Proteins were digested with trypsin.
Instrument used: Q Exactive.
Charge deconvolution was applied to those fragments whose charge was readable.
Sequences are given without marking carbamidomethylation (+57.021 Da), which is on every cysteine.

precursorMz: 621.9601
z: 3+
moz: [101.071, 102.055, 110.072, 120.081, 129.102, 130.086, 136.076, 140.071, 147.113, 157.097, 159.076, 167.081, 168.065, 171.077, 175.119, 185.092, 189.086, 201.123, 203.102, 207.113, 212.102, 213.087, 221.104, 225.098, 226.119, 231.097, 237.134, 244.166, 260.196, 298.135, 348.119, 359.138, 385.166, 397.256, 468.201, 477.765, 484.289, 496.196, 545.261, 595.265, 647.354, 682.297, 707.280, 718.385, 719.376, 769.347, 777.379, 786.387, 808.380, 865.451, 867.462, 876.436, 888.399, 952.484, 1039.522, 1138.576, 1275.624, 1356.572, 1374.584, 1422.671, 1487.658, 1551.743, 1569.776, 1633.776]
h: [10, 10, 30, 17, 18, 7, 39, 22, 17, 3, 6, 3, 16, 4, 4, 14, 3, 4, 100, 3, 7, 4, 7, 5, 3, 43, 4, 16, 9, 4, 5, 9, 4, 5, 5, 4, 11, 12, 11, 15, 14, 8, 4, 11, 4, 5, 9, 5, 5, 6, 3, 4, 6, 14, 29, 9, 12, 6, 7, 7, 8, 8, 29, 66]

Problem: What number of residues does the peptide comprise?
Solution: Peptide length = 16 residues.

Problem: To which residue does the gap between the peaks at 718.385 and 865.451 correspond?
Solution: The separation is 147.066, consistent with phenylalanine (F) at residue mass 147.068.

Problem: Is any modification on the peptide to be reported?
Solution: Yes, as follows: oxidation on M5.

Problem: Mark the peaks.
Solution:
m/z 147.113: y1+
m/z 260.196: y2+
m/z 397.256: y3+
m/z 484.289: y4+
m/z 647.354: y5+
m/z 718.385: y6+
m/z 865.451: y7+
m/z 952.484: y8+
m/z 1039.522: y9+
m/z 1138.576: y10+
m/z 1275.624: y11+
m/z 1422.671: y12+
m/z 1633.776: y14+
m/z 545.261: y14+++
m/z 231.097: b2+
m/z 129.102: y1-H2O+
m/z 130.086: y1-NH3+
m/z 1569.776: y14-CH4SO+
m/z 808.380: y14-H2O++
m/z 213.087: b2-H2O+
m/z 682.297: b12-NH3++
m/z 203.102: a2+
m/z 212.102: int PN
m/z 225.098: int SH
m/z 237.134: int HV
m/z 359.138: int PNM[Oxidation]
m/z 496.196: int PNM[Oxidation]H
m/z 595.265: int PNM[Oxidation]HV
m/z 102.055: Imm-E
m/z 110.072: Imm-H
m/z 120.081: Imm-F
m/z 136.076: Imm-Y

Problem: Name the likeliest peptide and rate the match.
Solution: TEPNM[Oxidation]HVSSFAYSHIK - near certain, 99%